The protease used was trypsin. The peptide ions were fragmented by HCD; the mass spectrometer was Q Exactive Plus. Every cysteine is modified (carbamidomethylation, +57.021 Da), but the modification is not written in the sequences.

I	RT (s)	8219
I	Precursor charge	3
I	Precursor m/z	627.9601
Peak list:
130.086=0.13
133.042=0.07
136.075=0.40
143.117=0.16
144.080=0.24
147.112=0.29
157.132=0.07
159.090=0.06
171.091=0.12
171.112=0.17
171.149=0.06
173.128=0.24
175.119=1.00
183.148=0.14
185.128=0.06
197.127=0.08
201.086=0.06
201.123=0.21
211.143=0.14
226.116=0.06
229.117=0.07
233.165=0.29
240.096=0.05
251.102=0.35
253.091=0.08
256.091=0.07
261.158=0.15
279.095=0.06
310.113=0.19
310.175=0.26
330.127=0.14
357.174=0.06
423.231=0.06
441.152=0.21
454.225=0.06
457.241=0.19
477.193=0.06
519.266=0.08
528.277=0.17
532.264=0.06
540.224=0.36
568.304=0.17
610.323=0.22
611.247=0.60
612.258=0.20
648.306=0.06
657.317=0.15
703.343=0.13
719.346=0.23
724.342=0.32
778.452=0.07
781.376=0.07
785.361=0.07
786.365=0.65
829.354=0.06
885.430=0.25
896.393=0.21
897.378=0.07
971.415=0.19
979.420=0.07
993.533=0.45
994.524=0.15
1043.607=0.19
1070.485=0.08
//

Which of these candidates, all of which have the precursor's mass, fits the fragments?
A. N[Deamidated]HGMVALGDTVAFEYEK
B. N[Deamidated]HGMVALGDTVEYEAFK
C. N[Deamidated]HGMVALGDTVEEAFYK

C
Matches (b and y ions) = 10 for A, 11 for B and 14 for C.

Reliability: very high, 98%
Peak labels:
786.37,y6
611.25,b6
136.08,immonium Y
540.22,b5
724.34,b7
147.11,y1
310.18,y2
885.43,y7
896.39,b9
441.15,b4
310.11,b3
457.24,y3
528.28,y4
657.32,y5
330.13,internal EEA
130.09,y1-NH3
253.09,b2
781.38,b8
979.42,b10-H2O
357.17,internal ALGD
477.19,internal EEAF